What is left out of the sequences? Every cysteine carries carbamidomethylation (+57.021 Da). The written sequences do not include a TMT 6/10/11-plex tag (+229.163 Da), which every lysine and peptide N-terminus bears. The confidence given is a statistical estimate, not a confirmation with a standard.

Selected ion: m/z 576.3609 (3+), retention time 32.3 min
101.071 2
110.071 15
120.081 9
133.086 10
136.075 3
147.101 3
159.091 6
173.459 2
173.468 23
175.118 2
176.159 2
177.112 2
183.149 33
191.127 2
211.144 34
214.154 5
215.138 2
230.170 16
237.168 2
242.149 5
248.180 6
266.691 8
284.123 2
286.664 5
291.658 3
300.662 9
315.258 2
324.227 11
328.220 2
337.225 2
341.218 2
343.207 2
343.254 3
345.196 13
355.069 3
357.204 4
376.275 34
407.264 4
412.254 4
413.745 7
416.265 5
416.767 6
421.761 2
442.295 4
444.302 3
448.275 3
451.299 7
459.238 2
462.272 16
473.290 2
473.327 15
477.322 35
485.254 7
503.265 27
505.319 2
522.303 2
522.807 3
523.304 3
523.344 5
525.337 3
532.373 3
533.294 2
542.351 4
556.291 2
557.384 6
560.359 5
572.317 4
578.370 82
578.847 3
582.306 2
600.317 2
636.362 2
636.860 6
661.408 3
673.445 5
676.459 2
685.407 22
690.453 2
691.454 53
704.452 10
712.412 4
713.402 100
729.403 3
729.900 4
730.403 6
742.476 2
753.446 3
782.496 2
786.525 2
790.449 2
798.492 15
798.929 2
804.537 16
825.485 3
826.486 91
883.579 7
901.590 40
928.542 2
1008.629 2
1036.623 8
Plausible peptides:
  N(+0.98)GTPILPLLTTK (confidence 99%)
Mods: deamidation on N1 | Monoisotopic mass: 1726.0646 Da | Intensity explained: 68% | Bonds covered: 10 of 11 | Species: Chaetomium thermophilum
Annotated peaks: 183.149 (int PI-CO); 211.144 (int PI); 215.138 (int LT); 230.170 (cleaved tag); 324.227 (int PIL); 328.220 (int LLT); 337.225 (y4-H2O++); 345.196 (b1); 376.275 (y1); 442.295 (y6-H2O++); 451.299 (y6++); 477.322 (y2); 485.254 (b3-H2O); 503.265 (b3); 560.359 (y3-H2O); 578.370 (y3); 582.306 (b4-H2O); 600.317 (b4); 673.445 (y4-H2O); 685.407 (a5); 691.454 (y4); 713.402 (b5); 786.525 (y5-H2O); 798.492 (a6); 804.537 (y5); 826.486 (b6); 883.579 (y6-H2O); 901.590 (y6); 1008.629 (a8); 1036.623 (b8)

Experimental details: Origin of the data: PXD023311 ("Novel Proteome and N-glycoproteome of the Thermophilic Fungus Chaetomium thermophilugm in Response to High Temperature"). The sample analysed here came from Thermochaetoides thermophila. Experimental condition: strain: CGMCC 3.17990; material: mycelium; medium: CCM medium; time: 3 days growth; temperature: 30, 50 and 55 °C mixed in one TMT set; fraction: 18. Protein digestion was performed with trypsin. The spectra come from Q Exactive Plus, and fragmentation was by HCD.